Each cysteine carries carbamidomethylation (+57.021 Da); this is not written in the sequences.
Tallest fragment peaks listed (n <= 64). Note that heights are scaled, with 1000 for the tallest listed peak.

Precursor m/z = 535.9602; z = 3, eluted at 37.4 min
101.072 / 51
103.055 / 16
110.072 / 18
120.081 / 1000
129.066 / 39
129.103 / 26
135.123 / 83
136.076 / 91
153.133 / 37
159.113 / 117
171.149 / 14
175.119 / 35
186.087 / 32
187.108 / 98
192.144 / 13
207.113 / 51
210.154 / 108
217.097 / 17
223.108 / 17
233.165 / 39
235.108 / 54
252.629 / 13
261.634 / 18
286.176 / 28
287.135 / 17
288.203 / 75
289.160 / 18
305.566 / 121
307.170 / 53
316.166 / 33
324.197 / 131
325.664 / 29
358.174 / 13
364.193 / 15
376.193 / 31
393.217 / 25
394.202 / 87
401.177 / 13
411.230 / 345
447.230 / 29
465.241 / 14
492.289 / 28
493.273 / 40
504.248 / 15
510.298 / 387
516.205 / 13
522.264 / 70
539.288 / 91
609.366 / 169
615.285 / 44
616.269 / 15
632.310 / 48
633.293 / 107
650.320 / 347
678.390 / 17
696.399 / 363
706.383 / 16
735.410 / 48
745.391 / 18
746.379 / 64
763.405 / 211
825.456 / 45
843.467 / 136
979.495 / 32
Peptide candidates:
1. K(+6)DNTGQIFSVVSNGK(+6), probability 99%
Formula: C56[13C]12H112N20O24 | Calculated mass: 1604.8561 Da | Bond coverage: 12 of 14 | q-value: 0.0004 | Measured neutral mass: 1604.859 Da
Peak labels:
mz,ion
101.072,Q immonium
120.081,F immonium
135.123,y1-H2O
153.133,y1
159.113,int(SV-CO)
186.087,int(GQ)
187.108,int(SV)
192.144,y2-H2O
207.113,int(FS-CO)
210.154,y2
217.097,int(FS-H2O)
235.108,int(FS)
252.629,b5-H2O++
261.634,b5++
286.176,int(SVV)
287.135,int(TGQ)
307.170,y3-NH3
324.197,y3
325.664,b6++
358.174,int(VSNG)
364.193,b3
393.217,y4-H2O
394.202,y4-NH3
401.177,int(NTGQ)
411.230,y4
447.230,b4-H2O
465.241,b4
492.289,y5-H2O
493.273,y5-NH3
504.248,b5-H2O
510.298,y5
522.264,b5
609.366,y6
632.310,b6-H2O
633.293,b6-NH3
650.320,b6
678.390,y7-H2O
696.399,y7
735.410,a7
745.391,b7-H2O
746.379,b7-NH3
763.405,b7
825.456,y8-H2O
843.467,y8
979.495,b9-H2O

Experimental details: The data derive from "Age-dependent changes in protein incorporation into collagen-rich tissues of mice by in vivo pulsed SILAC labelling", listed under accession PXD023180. The material is from Mus musculus. Conditions of this sample: treatment: pulsed SILAC heavy lysine diet. Enzyme used for proteolysis: trypsin. Frag. method: HCD.